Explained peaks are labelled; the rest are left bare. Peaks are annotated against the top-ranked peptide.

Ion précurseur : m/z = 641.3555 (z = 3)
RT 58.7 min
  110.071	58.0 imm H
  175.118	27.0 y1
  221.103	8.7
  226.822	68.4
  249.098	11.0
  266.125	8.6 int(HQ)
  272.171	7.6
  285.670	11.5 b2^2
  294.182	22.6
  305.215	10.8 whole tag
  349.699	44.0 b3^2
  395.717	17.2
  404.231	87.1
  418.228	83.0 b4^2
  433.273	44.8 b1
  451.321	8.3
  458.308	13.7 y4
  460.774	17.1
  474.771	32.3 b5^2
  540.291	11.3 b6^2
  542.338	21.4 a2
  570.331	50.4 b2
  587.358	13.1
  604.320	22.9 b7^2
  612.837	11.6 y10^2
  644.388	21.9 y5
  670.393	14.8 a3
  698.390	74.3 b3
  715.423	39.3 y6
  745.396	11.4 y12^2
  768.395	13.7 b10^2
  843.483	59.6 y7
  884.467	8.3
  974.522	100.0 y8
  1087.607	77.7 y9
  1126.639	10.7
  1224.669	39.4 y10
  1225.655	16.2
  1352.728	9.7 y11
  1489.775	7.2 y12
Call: (tmtpro)-QHQHLMQAWAIVR, probability 0.99
Elemental formula: C80[13C]7H137N25[15N]2O20S
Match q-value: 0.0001
Order not shown by the fragments: I11-V12

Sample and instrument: The proteins had been digested by trypsin. The instrument in this experiment was Orbitrap Fusion Lumos.